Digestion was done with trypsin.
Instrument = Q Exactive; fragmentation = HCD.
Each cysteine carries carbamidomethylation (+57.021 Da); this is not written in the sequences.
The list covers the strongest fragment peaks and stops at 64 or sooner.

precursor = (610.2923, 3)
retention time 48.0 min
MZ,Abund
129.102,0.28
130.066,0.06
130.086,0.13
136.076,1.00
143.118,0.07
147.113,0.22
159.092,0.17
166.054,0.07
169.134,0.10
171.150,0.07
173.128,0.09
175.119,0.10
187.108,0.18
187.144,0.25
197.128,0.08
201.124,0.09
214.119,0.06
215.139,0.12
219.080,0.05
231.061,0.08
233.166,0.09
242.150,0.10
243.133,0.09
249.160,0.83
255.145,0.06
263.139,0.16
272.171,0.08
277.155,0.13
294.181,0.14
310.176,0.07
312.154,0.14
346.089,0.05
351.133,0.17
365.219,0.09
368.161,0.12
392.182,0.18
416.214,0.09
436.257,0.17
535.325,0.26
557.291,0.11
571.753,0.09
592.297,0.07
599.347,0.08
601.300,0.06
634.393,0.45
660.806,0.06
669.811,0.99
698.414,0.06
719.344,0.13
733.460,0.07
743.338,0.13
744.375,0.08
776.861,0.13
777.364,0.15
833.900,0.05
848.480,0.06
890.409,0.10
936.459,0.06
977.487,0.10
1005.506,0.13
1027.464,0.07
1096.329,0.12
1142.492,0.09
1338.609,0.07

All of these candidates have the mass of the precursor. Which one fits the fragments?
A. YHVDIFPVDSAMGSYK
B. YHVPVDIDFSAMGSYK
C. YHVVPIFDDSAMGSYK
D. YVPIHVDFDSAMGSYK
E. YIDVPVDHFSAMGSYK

E: YIDVPVDHFSAMGSYK. Matched ions (b and y): 3 for A, 4 for B, 3 for C, 4 for D and 13 for E.

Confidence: 99%
Fragment matches: 129.10 is y1-H2O, 130.09 is y1-NH3, 136.08 is immonium Y, 147.11 is y1, 169.13 is int(VP-CO), 197.13 is int(VP), 249.16 is a2, 277.16 is b2, 310.18 is y2, 312.15 is int(DVP), 392.18 is b3, 571.75 is y10^2, 660.81 is y12-H2O^2, 669.81 is y12^2, 719.34 is y13^2, 743.34 is y7, 776.86 is y14^2, 777.36 is y14^2 iso1, 890.41 is y8, 1027.46 is y9, 1142.49 is y10, 1338.61 is y12
Probably co-isolated: M[Oxidation]ADSGGTDDDDVVVAAFK, charge 3, m/z 610.27; its peaks: 219.08 is b2, 294.18 is y2, 365.22 is y3, 436.26 is y4, 535.33 is y5, 634.39 is y6, 733.46 is y7